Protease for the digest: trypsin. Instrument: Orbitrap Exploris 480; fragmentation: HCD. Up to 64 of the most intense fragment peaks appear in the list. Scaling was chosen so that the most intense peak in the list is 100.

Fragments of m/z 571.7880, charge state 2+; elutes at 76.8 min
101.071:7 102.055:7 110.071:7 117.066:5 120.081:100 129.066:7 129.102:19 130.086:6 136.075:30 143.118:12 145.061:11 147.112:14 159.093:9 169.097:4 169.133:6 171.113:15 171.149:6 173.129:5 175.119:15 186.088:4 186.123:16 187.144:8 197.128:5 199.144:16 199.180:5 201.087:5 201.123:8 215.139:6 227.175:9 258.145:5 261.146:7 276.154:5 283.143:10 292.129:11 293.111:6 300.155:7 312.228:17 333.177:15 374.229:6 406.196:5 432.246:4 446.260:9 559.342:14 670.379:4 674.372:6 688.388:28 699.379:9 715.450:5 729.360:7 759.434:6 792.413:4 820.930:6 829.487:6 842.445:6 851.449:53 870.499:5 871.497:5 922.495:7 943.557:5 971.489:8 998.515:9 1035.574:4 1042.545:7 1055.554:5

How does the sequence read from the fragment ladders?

The neutral mass calculated from the precursor m/z 571.7880 and charge 2+ is 1141.561 Da.

y series | from C-terminus | start H2O + H+ (19.018):
y1 147.112: +128.094 = K
y2 276.154: +129.042 = E
y3 333.177: +57.023 = G
y4 446.260: +113.083 = L/I
y5 559.342: +113.082 = L/I
y6 688.388: +129.046 = E
y7 851.449: +163.061 = Y
y8 998.515: +147.066 = F
From the last y ion up to MH+: 144.05 = a gap that fits G + S (order open)

The b series goes from the N-terminus, and its starting value is a proton (1.007):
b2 145.061: +144.054 = a gap that fits G + S (order open)
b3 292.129: +147.068 = F

From these steps alone: [gap 144.054]FYELLGEK. Leu and Ile weigh the same, so both are written L.

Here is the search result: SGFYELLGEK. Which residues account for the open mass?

144.054 Da is SG, whose residues add up to 144.053.
Its calculated mass is 1141.566 Da, and the precursor gives 1141.561.

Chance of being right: 0.99
Fragment ions: E immonium at 102.055, a2 at 117.066, F immonium at 120.081, y1-H2O at 129.102, y1-NH3 at 130.086, Y immonium at 136.075, internal-LG-CO at 143.118, b2 at 145.061, y1 at 147.112, internal-LG at 171.113, internal-LL-CO at 199.180, internal-LL at 227.175, y2-H2O at 258.145, y2 at 276.154, b3 at 292.129, internal-YE at 293.111, internal-LGE at 300.155, y3 at 333.177, internal-YEL at 406.196, y4 at 446.260, y5 at 559.342, y6-H2O at 670.379, y6 at 688.388, y7 at 851.449, y8 at 998.515